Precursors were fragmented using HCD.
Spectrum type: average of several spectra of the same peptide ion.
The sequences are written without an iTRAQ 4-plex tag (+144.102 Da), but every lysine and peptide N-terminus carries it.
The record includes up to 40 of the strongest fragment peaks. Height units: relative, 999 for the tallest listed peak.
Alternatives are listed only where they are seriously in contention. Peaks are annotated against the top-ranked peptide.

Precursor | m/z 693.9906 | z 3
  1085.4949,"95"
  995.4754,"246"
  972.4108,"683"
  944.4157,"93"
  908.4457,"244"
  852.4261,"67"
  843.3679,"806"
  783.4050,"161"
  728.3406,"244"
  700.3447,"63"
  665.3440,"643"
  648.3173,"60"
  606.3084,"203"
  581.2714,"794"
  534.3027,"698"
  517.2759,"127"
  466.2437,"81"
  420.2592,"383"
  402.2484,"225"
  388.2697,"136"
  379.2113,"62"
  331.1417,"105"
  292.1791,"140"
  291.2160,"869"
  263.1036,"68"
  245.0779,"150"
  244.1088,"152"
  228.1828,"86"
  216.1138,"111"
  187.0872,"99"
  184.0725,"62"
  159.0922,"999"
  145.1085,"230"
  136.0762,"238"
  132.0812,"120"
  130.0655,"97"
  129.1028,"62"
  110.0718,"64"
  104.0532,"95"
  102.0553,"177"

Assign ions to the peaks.
291.2160  y1
420.2592  y2
534.3027  y3
665.3440  y4
908.4457  y6
995.4754  y7
292.1791  b1
379.2113  b2
466.2437  b3
581.2714  b4
728.3406  b5
843.3679  b6
972.4108  b7
1085.4949  b8
402.2484  y2-H2O
517.2759  y3-NH3
648.3173  y4-NH3
700.3447  a5
944.4157  a7
216.1138  int(GW-CO)
244.1088  int(GW)
245.0779  int(DE)
263.1036  int(DF)
331.1417  int(SGW)
102.0553  imm(E)
104.0532  imm(M)
159.0922  imm(W)
145.1085  intact tag

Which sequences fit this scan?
{"FSSDFDELSGWMNEK": "99%"}

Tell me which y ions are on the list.
y1, y2, y3, y4, y6 and y7.

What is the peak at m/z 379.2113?
m/z 379.2113 corresponds to b2, i.e. the first 2 residues (FS), charge 1+.

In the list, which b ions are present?
b1, b2, b3, b4, b5, b6, b7 and b8.